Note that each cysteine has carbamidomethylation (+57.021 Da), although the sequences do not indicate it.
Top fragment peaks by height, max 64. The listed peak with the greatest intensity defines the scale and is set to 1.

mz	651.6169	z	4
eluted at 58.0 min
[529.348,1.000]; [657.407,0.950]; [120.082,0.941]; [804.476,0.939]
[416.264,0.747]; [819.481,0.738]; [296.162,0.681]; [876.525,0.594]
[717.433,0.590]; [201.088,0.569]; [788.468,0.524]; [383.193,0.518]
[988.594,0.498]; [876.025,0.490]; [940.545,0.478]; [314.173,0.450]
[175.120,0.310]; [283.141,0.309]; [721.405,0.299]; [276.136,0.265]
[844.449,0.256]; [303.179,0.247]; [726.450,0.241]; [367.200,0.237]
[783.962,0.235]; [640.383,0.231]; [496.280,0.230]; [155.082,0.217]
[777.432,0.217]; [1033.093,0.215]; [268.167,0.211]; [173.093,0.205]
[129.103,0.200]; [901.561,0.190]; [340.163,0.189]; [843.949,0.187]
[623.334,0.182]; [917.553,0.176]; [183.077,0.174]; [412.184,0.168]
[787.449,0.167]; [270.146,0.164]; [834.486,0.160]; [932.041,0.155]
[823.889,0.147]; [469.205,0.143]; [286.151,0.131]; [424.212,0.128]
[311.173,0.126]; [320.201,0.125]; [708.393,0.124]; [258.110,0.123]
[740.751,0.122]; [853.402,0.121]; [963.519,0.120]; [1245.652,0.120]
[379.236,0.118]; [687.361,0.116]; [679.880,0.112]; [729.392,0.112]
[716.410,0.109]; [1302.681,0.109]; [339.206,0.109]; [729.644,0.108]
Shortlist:
- EALAGPGQELADRPPIAIFQLIQR [99%]
Modified residues: none; Theoretical neutral mass: 2602.4231 Da; Error: +5.9 ppm; Share of listed intensity explained: 74%; Protein's organism: Homo sapiens; Measured neutral mass: 2602.438 Da
Fragment assignments: 120.082 -> Imm-F, 155.082 -> internal GP, 173.093 -> a2, 175.120 -> y1, 183.077 -> b2-H2O, 201.088 -> b2, 258.110 -> internal QE, 276.136 -> internal FQ, 283.141 -> internal PGQ, 286.151 -> y2-NH3, 296.162 -> b3-H2O, 303.179 -> y2, 314.173 -> b3, 339.206 -> internal LAGP, 340.163 -> internal GPGQ, 367.200 -> b4-H2O, 379.236 -> internal PPIA, 412.184 -> internal PGQE, 416.264 -> y3, 529.348 -> y4, 640.383 -> y5-NH3, 657.407 -> y5, 721.405 -> y19+++, 726.450 -> y12++, 783.962 -> y13++, 787.449 -> y6-NH3, 804.476 -> y6, 819.481 -> y14++, 843.949 -> b17++, 844.449 -> b17++ iso1, 853.402 -> b9, 876.025 -> y15++, 876.525 -> y15++ iso1, 917.553 -> y7, 932.041 -> y16-NH3++, 940.545 -> y16++, 988.594 -> y8, 1033.093 -> y18++

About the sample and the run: The sample material stems from Homo sapiens. Digested with trypsin. Fragmentation mode: HCD.